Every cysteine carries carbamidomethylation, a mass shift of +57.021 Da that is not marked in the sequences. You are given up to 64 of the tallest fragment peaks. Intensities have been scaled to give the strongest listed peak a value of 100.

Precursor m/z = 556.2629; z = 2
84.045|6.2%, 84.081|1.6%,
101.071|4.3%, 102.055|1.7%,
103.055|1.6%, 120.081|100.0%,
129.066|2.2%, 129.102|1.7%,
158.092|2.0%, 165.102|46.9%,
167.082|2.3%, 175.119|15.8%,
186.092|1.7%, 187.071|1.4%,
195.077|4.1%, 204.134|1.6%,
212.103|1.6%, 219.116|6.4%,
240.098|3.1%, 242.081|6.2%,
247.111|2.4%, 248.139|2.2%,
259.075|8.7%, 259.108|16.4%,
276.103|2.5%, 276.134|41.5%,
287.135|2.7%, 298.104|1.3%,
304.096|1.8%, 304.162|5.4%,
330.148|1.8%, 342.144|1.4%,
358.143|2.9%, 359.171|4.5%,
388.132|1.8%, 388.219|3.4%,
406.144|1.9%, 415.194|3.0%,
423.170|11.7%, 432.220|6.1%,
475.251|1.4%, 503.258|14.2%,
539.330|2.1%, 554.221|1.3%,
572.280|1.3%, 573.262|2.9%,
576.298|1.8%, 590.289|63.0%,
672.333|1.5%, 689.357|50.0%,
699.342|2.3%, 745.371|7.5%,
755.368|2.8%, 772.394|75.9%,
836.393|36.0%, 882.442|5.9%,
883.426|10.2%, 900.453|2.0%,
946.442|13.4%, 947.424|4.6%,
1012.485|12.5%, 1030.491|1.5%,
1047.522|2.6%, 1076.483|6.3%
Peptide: FQM[Oxidation]VSAQER
Conf.: 0.99
Monoisotopic mass: 1110.5128 Da
Error: -1.4 ppm
Matched intensity: 76%
Cleavages seen: 7 of 8
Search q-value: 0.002
Cleavage: one end was not made by the enzyme
Stretches of unproven order: F1-Q2
Fragment ions: 175.119 -> y1, 304.162 -> y2, 432.220 -> y3, 503.258 -> y4, 590.289 -> y5, 689.357 -> y6, 836.393 -> y7, 276.134 -> b2, 423.170 -> b3, 158.092 -> y1-NH3, 287.135 -> y2-NH3, 415.194 -> y3-NH3, 572.280 -> y5-H2O, 573.262 -> y5-NH3, 672.333 -> y6-NH3, 772.394 -> y7-CH4SO, 900.453 -> y8-CH4SO, 946.442 -> y8-H2O, 947.424 -> y8-NH3, 259.108 -> b2-NH3, 359.171 -> b3-CH4SO, 406.144 -> b3-NH3, 248.139 -> a2, 219.116 -> internal M[Oxidation]V-CO, 247.111 -> internal M[Oxidation]V, 276.103 -> internal QM[Oxidation], 84.045 -> imm. E-H2O, 101.071 -> imm. Q, 102.055 -> imm. E, 120.081 -> imm. F

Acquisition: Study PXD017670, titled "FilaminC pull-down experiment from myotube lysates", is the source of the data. The study covers Homo sapiens and Mus musculus. Experimental condition: strain: C2 myotubes; material: myotube lysate pull-down eluate (gel band). Protease: trypsin. Which instrument? Q Exactive. The software merged each recognised isotope cluster into one peak at charge 1.